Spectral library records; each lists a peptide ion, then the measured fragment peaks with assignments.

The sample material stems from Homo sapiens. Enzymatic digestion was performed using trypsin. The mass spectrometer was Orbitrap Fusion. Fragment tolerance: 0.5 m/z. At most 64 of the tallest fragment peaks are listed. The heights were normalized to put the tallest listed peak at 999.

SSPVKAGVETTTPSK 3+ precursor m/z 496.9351
129.21 <999> <y1-H2O>
130.25 <141>
147.23 <470> <y1>
169.10 <286>
175.11 <562> <b2>
197.09 <179>
201.28 <183>
214.14 <114>
234.23 <151> <y2>
244.17 <119> <a3>
250.13 <159> <b5++>
254.10 <135> <b3-H2O>
276.33 <105>
278.16 <237>
282.99 <119>
286.03 <275>
288.47 <113>
297.15 <143>
299.42 <228>
318.13 <183>
325.35 <179>
327.10 <154>
331.22 <366> <y3>
343.11 <187>
345.62 <139>
362.89 <177>
368.27 <290>
369.18 <188>
371.62 <140>
377.90 <103>
380.14 <196>
380.88 <123>
388.21 <116>
404.80 <274>
415.14 <155>
424.17 <121>
432.15 <135> <y4 or y8++>
433.46 <122>
439.19 <247>
442.34 <139>
460.00 <155>
461.03 <414>
479.11 <196>
490.32 <153>
522.21 <221>
534.08 <121>
559.91 <205> <y11++>
564.43 <119>
598.85 <203>
609.69 <207> <y12++>
624.15 <121>
628.54 <180> <b13++>
633.39 <137>
634.42 <294> <y6>
657.76 <130>
704.73 <156>
711.52 <170>
730.37 <111>
738.36 <108>
744.37 <136>
919.71 <179>
920.51 <227>
990.11 <202>
991.50 <266>
Match confidence: firm